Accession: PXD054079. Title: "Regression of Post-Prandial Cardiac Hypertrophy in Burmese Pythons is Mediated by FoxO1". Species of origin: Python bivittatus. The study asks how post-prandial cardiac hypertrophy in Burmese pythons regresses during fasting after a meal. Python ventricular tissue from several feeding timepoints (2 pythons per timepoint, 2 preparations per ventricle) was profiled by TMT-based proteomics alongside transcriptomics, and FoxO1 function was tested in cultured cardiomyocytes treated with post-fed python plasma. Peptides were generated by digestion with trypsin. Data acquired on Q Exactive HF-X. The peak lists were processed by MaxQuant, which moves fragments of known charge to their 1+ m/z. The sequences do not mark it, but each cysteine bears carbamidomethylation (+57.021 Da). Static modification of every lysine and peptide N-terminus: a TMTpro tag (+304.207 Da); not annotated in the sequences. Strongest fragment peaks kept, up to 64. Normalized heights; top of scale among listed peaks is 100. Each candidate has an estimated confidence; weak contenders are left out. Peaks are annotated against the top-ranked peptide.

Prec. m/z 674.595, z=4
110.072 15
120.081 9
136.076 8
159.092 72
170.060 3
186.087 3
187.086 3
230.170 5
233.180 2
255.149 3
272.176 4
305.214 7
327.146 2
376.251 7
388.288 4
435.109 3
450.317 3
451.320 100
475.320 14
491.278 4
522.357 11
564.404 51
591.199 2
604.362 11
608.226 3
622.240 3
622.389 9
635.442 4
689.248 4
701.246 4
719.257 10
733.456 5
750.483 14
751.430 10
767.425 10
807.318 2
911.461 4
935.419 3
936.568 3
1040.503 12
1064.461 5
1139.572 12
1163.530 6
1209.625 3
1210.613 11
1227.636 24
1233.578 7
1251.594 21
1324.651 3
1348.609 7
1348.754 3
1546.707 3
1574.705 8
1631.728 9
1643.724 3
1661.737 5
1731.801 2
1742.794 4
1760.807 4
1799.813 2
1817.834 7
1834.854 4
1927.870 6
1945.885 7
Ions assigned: 120.08 = immonium F | 159.09 = immonium W | 186.09 = AN internal | 305.21 = intact tag | 376.25 = b1+ | 451.32 = y1+ | 475.32 = b2+ | 564.40 = y2+ | 622.24 = PE(al)SVGQ internal | 622.39 = b3+ | 733.46 = y3-NH3+ | 750.48 = y3+ | 751.43 = b4+ | 911.46 = b5+ | 1040.50 = b6+ | 1139.57 = b7+ | 1210.61 = b8+ | 1324.65 = b9+ | 1546.71 = a11+ | 1574.71 = b11+ | 1643.72 = b12-H2O+ | 1661.74 = b12+ | 1742.79 = b13-H2O+ | 1760.81 = b13+ | 1799.81 = b14-H2O+ | 1817.83 = b14+ | 1927.87 = b15-H2O+ | 1945.89 = b15+
Candidate: AVFECEVANPESVGQWLK, carrying an aluminium ion in place of three protons (+23.958 Da) at an undetermined site
Assignment confidence: fairly high
Alternative assignments: nothing close
Protein match: Titin (TTN, A0A9F5I8Y1)
Location: 2616-2633
Neutral mass: 2694.351 Da